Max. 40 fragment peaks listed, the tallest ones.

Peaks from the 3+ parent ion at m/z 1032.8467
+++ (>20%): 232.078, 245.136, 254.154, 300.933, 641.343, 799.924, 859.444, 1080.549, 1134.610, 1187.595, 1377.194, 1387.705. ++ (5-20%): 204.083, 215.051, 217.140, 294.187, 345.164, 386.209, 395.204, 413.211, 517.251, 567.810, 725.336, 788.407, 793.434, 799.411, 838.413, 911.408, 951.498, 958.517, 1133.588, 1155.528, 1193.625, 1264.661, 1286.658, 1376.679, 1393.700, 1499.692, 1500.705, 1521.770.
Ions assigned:
y4	386.209
y5	517.251
y8	788.407
y9	859.444
y10	958.517
y12	1187.595
y13	1286.658
y14	1387.705
y26²⁺	1376.679
b2	232.078
b3	345.164
b13	1499.692
a2	204.083
b13 13C	1500.705
Proposed peptides:
1) AC(+57.02)IPEESIHSMPFPITVNDVASAIMAAD(-18.01)K [0.40]
2) anything else [0.60]

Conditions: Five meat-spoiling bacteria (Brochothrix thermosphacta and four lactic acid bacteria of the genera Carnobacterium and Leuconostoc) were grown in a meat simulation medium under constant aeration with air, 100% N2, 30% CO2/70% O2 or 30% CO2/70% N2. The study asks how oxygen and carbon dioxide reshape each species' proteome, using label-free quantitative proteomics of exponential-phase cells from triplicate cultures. The sample: material: bacterial cells; medium: meat simulation medium; time: exponential growth phase. Proteins were digested with trypsin. Data were collected with HCD fragmentation on Q Exactive HF-X.